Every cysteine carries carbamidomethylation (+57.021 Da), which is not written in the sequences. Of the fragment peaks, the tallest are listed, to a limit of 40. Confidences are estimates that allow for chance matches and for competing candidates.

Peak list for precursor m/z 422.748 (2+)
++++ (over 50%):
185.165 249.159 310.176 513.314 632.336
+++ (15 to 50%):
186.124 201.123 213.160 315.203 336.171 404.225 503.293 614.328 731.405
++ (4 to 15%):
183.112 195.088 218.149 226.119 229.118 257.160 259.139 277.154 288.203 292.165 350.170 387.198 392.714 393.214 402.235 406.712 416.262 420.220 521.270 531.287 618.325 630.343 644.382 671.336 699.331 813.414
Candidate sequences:
- LVEVGATR (prob. 99%)
Molecular formula: C36H65N11O12; Calculated mass: 843.4814 Da; Intensity explained: 44%; Cleavages seen: 4 of 7; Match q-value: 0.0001; Precursor neutral mass: 843.481 Da
Annotation: 404.225 y4, 503.293 y5, 632.336 y6, 731.405 y7, 213.160 b2, 259.139 y2-NH3, 387.198 y4-NH3, 614.328 y6-H2O, 185.165 a2, 201.123 internal VE-CO, 229.118 internal VE

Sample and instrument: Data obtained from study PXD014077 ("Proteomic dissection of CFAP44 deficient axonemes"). The biological source of the sample is Leishmania mexicana MHOM/GT/2001/U1103. Experimental condition: strain: MHOM/GT/2001/U1103 Cas9 T7; material: flagellar skeletons (axonemes) of promastigotes; genotype: parental (Cas9 T7); extract: detergent- and salt-insoluble flagellar skeleton fraction. The proteins underwent trypsin digestion. Acquisition: HCD on Q Exactive.